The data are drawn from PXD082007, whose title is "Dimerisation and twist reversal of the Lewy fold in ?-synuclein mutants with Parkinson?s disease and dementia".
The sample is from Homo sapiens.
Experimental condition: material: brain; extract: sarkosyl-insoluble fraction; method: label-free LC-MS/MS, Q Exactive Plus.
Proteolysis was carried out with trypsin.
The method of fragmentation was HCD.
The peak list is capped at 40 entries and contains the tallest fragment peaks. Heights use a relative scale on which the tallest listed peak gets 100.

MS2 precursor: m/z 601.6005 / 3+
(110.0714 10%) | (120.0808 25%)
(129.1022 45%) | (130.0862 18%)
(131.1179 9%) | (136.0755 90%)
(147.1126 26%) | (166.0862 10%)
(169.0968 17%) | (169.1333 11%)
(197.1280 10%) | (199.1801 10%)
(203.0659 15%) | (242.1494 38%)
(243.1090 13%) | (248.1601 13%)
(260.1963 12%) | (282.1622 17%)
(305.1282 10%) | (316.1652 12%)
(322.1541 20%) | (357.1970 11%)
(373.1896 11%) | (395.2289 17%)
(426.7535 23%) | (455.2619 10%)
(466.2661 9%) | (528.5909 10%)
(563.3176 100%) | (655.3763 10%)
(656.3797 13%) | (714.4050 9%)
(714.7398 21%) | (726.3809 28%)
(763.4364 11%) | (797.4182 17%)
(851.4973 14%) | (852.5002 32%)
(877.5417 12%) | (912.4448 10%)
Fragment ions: y_1 = 147.11; y_2 = 248.16; y_3 = 395.23; y_4 = 466.27; y_5 = 563.32; y_5(2+) = 282.16; y_6 = 726.38; y_7 = 797.42; y_8 = 912.44; b_2 = 242.15; b_3 = 373.19; y_1-H2O = 129.10; y_1-NH3 = 130.09; PA internal = 169.10; DS internal = 203.07; PAF internal = 316.17; imm. F = 120.08; imm. Y = 136.08
ID: LQMSNDDSDAYPAFTK (near certain, 99%)
Molecular formula: C77H115N19O29S | Precursor mass error: -1.8 ppm | Bond coverage: 10 of 15 | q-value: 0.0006 | Termini: one end was not made by the enzyme | Residues the ladder does not order: L1-Q2, S4-S8